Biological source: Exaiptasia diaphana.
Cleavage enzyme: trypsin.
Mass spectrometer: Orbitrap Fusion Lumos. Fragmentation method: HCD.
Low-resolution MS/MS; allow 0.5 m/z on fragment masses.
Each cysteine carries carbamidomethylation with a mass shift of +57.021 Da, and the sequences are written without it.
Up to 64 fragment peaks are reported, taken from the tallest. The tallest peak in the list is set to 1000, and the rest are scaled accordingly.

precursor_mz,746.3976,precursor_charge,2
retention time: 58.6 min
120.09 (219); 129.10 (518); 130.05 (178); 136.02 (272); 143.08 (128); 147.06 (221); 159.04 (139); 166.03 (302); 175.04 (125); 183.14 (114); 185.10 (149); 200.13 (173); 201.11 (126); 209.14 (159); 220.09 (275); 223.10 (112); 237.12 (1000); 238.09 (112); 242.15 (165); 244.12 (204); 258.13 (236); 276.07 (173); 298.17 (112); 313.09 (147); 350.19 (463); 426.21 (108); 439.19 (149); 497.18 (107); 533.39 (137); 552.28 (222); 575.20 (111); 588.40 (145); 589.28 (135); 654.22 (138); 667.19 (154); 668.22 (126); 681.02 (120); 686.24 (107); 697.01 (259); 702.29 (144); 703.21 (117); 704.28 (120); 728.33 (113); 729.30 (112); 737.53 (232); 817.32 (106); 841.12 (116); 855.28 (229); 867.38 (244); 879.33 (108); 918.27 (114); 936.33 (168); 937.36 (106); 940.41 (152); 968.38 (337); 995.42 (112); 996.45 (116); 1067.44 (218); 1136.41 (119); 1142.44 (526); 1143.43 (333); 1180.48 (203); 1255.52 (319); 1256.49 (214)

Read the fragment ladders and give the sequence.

The precursor appears at m/z 746.3976 with charge 2+; its neutral mass is 1490.781 Da.

y ladder (C-terminus first), start = water + proton (19.018):
y1 147.06: +128.04 = K/Q
y2 276.07: +129.01 = E
y3 439.19: +163.12 = Y
y4 552.28: +113.09 = L/I
y5 667.19: +114.91 = D
y7 867.38: +200.19 = tentatively A + E, or L/I + S, or T + V, order unknown
y8 995.42: +128.04 = K/Q
y9 1142.44: +147.02 = F
y10 1255.52: +113.08 = L/I
Remaining mass between the last y ion and MH+: 236.27 = tentatively H + V, order unknown

Reading the b ions from the N-terminus, with a proton (1.007) as the start:
b2 237.12: +236.11 = tentatively H + V, order unknown
b3 350.19: +113.07 = L/I
b4 497.18: +146.99 = F
b? 940.41: +443.23 = a gap of unknown composition

Partial sequence: <gap 236.11>LF(K/Q)<gap 200.19>DLYE(K/Q). Any L could be I.

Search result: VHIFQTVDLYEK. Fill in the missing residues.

- VH: calculated 236.127, observed 236.11
- TV: calculated 200.116, observed 200.19
Calculated mass 1490.777 Da; observed 1490.781 Da.

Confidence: 99%
Ion assignments: b2 (237.12) | y9 (1142.44) | y1-18 (129.10) | b3 (350.19) | y9 13C (1143.43) | y10 (1255.52) | imm(Y) (136.02) | y11^2+ (697.01) | y7 (867.38) | y2-18 (258.13) | precursor-18^2+ (737.53) | y4 (552.28) | y1 (147.06) | imm(F) (120.09) | y10 13C (1256.49) | y2 (276.07) | a2 (209.14) | y5 (667.19) | b8 (940.41) | y3 (439.19) | y8 (995.42) | b4 (497.18)